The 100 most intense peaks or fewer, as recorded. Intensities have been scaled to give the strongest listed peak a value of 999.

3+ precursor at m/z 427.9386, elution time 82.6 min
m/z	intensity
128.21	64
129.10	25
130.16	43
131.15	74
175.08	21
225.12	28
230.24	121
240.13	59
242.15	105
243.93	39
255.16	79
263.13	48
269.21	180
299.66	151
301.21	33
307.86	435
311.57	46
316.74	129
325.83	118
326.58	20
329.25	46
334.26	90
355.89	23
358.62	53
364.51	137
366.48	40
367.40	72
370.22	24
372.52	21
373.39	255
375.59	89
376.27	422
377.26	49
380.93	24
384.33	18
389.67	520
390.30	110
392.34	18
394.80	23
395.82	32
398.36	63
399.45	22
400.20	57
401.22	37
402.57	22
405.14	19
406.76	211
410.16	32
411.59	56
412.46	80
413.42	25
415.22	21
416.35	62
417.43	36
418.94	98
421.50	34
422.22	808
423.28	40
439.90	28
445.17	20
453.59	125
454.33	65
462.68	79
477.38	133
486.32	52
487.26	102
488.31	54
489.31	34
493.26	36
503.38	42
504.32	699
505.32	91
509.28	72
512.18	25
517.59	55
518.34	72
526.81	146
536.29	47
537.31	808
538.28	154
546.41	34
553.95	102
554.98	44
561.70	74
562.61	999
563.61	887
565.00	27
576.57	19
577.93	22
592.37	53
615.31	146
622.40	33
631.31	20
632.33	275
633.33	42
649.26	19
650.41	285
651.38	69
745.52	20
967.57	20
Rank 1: [TMT6plex]-LGHIQQK[TMT6plex], probability 95%
Chemical formula: C52[13C]8H102N14[15N]2O14 | Theoretical neutral mass: 1280.7971 Da | Error: -2.4 ppm | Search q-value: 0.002 | Species: Rattus norvegicus | Residues whose order the peaks leave open: L1-G2
Peak annotations:
y1	376.27
y2	504.32
y3	632.33
y4	745.52
y4 2+	373.39
b2	400.20
b3	537.31
b3 2+	269.21
b4	650.41
b4 2+	325.83
b5 2+	389.67
b6 2+	453.59
y2-H2O	486.32
y2-NH3	487.26
y3-NH3	615.31
a3	509.28
b4-H2O 2+ or y3 2+	316.74
precursor-H2O 3+	422.22
y1 M+1	377.26
y2 M+1	505.32
b3 M+1	538.28
y3 M+1	633.33
b4 M+1	651.38

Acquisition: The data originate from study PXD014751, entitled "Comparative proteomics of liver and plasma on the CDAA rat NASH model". The sample was obtained from Rattus norvegicus. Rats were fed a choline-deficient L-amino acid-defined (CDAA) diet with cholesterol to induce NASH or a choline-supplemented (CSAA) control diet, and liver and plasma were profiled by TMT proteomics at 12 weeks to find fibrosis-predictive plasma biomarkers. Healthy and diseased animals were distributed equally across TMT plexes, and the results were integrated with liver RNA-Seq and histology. Protein cleavage by trypsin. Precursors were fragmented using CID; instrument: Orbitrap Fusion Lumos. Fragment masses are of low resolution, good to about 0.5 m/z.